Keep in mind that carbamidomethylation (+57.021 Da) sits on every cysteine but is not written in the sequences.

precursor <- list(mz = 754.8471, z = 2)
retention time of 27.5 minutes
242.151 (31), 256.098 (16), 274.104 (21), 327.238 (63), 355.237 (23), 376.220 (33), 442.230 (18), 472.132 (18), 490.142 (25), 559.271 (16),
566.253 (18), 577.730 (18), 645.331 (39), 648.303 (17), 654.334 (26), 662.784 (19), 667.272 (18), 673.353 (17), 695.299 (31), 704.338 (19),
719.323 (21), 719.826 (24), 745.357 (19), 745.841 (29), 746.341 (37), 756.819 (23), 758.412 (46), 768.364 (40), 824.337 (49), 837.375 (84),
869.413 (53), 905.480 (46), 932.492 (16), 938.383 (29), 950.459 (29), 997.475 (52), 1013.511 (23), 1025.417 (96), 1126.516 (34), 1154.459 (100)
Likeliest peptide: ALGIESNEEDEFR [very strong, 99%]
Modified residues: none; Formula: C63H97N17O26; Monoisotopic mass: 1507.6791 Da; Mass error: +0.4 ppm; Bonds covered: 9 of 12; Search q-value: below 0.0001; Source protein: Methionine aminopeptidase (map, A0ABY0M3M3); Residues: 262-274
Fragment matches: b3 at 242.151 | a4 at 327.238 | b4 at 355.237 | y4 at 566.253 | y9(2+) at 577.730 | y11(2+) at 662.784 | y5 at 695.299 | y12(2+) at 719.323 | y12(2+) M+1 at 719.826 | parent-18(2+) at 745.841 | parent-17(2+) at 746.341 | y6 at 824.337 | y7 at 938.383 | y8 at 1025.417 | y9 at 1154.459
Probably mixed in: SGDDDLFINQAANK (2+, m/z 754.35): b5 at 490.142 | y6 at 645.331 | y7 at 758.412 | y8 at 905.480

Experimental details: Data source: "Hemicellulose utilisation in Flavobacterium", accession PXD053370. The sample was prepared from Flavobacterium sp. F52. The sample: strain: DSM2064 (UW101); material: whole cells; medium: minimal A medium with xyloglucan. enzyme=trypsin. Recorded on Orbitrap Fusion.